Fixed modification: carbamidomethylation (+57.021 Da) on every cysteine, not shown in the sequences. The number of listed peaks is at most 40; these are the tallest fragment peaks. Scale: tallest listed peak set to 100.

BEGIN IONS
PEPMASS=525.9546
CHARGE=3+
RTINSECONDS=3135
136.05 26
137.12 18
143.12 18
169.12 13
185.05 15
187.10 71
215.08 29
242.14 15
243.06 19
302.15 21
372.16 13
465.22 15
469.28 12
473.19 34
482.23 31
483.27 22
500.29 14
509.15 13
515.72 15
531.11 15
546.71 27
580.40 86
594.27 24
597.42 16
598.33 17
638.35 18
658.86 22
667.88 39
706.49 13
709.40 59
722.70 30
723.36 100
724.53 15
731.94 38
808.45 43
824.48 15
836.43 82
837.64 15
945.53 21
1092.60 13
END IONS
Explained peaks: y1 (185.05); b2 (242.14); y4-H2O or y8-NH3^2 (465.22); y8^2 (473.19); y4 (483.27); y9^2 (546.71); y5 (580.40); y11-H2O^2 (658.86); y11^2 (667.88); y6 (709.40); y12^2 (731.94); y7 (808.45); y8 (945.53); y9 (1092.60)
Assignment: IQELFHVEPGLQR(+10.01), probability 99%
Chemical formula: C65[13C]6H112N16[15N]4O20; Theoretical neutral mass: 1574.8444 Da; Bond coverage: 9 of 12; Protein: E3 ubiquitin-protein ligase UHRF1 (UHRF1, Q96T88); Organism: Homo sapiens; Stretches of unproven order: E3-L4, G10-Q12

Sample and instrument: Taxonomy: Homo sapiens. Experimental condition: strain: HEK293 Flp-In T-REx; material: whole cell lysate; medium: SILAC DMEM high glucose with 10% dialyzed FBS; time: 72 h after siRNA transfection; silac mix: TRABD siRNA versus non-targeting siRNA. The digesting enzyme was trypsin. Spectra were recorded on Orbitrap Ascend using HCD fragmentation. Fragment m/z values are accurate only to about 0.5.